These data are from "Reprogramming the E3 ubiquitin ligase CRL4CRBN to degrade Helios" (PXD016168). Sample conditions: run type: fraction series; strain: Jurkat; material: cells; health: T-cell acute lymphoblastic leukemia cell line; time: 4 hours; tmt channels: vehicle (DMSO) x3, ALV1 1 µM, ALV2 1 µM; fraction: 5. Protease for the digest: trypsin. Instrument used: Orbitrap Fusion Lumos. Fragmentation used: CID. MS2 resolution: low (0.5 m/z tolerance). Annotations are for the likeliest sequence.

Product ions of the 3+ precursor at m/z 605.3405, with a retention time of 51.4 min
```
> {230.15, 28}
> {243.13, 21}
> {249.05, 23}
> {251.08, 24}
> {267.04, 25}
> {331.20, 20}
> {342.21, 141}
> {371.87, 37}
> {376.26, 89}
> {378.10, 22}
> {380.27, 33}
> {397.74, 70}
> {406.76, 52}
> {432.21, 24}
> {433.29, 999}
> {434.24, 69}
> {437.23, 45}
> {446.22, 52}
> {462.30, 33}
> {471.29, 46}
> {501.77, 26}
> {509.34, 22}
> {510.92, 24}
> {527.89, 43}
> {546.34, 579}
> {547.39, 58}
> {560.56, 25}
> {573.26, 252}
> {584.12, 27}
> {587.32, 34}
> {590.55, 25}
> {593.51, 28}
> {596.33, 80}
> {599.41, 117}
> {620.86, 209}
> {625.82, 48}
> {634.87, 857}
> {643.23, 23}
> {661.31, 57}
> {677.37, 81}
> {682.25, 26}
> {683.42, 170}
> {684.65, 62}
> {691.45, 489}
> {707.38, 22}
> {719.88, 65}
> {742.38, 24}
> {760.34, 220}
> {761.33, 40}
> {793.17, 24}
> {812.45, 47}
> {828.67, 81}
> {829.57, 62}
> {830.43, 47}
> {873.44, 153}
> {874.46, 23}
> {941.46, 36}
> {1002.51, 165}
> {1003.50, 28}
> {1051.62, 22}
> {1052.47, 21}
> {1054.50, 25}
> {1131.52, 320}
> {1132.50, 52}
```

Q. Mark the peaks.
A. 376.26 [y1], 433.29 [y2], 546.34 [y3], 683.42 [y4], 342.21 [y4^2], 812.45 [y5], 406.76 [y5^2], 941.46 [y6], 471.29 [y6^2], 1054.50 [y7], 527.89 [y7^2], 331.20 [b1], 446.22 [b2], 661.31 [b4], 760.34 [b5], 873.44 [b6], 437.23 [b6^2], 1002.51 [b7], 501.77 [b7^2], 1131.52 [b8], 634.87 [b9^2], 691.45 [b10^2], 719.88 [b11^2], 599.41 [precursor-H2O^3], 434.24 [y2 isotope], 547.39 [y3 isotope], 761.33 [b5 isotope], 874.46 [b6 isotope], 1003.50 [b7 isotope], 1132.50 [b8 isotope]

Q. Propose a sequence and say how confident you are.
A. (tmt)-TDNTVIEEHLGK(tmt) [high, 99%]

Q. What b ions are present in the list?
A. b1, b2, b4, b5, b6, b7, b8, b9, b10 and b11.

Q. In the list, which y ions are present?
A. y1, y2, y3, y4, y5, y6 and y7.

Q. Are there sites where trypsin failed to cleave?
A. Count: 0.

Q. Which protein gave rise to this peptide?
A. Ribosomal protein uL30-like (RPL7L1, Q6DKI1), residues 177 to 188.